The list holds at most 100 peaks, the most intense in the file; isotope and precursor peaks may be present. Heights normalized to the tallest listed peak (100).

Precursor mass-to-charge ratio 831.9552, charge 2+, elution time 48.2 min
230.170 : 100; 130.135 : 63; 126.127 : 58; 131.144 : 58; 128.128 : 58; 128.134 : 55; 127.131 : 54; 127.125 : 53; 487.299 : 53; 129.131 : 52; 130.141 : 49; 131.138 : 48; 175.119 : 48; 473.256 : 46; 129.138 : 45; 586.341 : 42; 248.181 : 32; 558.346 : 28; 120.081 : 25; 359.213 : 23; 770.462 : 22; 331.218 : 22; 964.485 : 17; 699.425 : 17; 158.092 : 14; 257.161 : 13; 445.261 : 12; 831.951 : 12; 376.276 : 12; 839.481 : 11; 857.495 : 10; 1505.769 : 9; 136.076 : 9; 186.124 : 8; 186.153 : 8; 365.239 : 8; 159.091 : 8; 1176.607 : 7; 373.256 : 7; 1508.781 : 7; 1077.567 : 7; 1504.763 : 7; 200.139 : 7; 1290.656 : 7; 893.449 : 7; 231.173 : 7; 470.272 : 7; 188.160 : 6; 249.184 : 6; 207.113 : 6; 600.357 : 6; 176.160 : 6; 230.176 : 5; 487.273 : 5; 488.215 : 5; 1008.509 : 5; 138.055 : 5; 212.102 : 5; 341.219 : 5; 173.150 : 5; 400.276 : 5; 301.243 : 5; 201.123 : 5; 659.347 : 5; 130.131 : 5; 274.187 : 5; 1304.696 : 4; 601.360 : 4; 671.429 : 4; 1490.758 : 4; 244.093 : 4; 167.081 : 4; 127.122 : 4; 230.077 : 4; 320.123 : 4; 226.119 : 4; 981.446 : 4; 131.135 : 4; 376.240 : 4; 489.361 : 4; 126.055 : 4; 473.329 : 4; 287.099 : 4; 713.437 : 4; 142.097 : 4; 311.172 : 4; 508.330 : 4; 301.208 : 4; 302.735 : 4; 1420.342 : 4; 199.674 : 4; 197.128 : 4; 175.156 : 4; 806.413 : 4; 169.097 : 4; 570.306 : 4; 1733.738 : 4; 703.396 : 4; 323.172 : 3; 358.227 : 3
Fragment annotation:
120.081 Imm-F
126.127 reporter
127.122 reporter
127.125 reporter
127.131 reporter
128.128 reporter
128.134 reporter
129.131 reporter
129.138 reporter
130.131 reporter
130.135 reporter
130.141 reporter
131.135 reporter
131.138 reporter
131.144 reporter
158.092 y1-NH3+
175.119 y1+
230.077 internal-DN
230.170 intact tag
231.173 intact tag 13C
257.161 y2-NH3+
274.187 y2+
287.099 internal-GDN
320.123 internal-FGD
331.218 a1+
341.219 internal-NLL
359.213 b1+
373.256 y3+
445.261 a2+
470.272 y4-NH3+
473.256 b2+
487.299 y4+
558.346 a3+
586.341 b3+
659.347 y6+
671.429 a4+
699.425 b4+
770.462 b5+
806.413 y7+
831.951 parent++
839.481 b6-H2O+
857.495 b6+
893.449 y8+
964.485 y9+
1077.567 y10+
1176.607 b9+
1290.656 b10+
1304.696 y12+
Ranked matches:
1. [+229.1629]-ENLLASFGDNVVR (99%)
Molecular formula: C70[13C]4H120N19[15N]O23 | Matched intensity: 80% | Precursor neutral mass: 1661.896 Da

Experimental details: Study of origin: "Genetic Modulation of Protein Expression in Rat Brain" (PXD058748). The biological material was derived from Rattus norvegicus. Recorded for this sample: material: whole brain. Protease used: trypsin. Fragmentation by HCD; spectra measured on Orbitrap Fusion.